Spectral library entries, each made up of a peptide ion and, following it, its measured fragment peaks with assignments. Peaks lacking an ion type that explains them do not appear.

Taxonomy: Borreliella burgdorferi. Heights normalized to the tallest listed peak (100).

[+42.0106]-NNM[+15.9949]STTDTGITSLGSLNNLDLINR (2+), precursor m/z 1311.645
175.119 8 y1+
229.093 7 internal NN
289.162 20 y2+
402.246 15 y3+
515.331 44 y4+
630.358 23 y5+
743.442 11 y6+
857.485 12 y7+
971.528 29 y8+
1084.613 18 y9+
1171.643 25 y10+
1211.639 6 y11-NH3+
1228.666 100 y11+
1341.750 35 y12+
1411.760 6 y13-NH3+
1428.782 62 y13+
1511.819 6 y14-H2O+
1512.814 10 y14-NH3+
1529.829 99 y14+
1642.914 16 y15+
1699.936 40 y16+
1800.983 26 y17+
1916.007 17 y18+
Confidence in the match: 0.90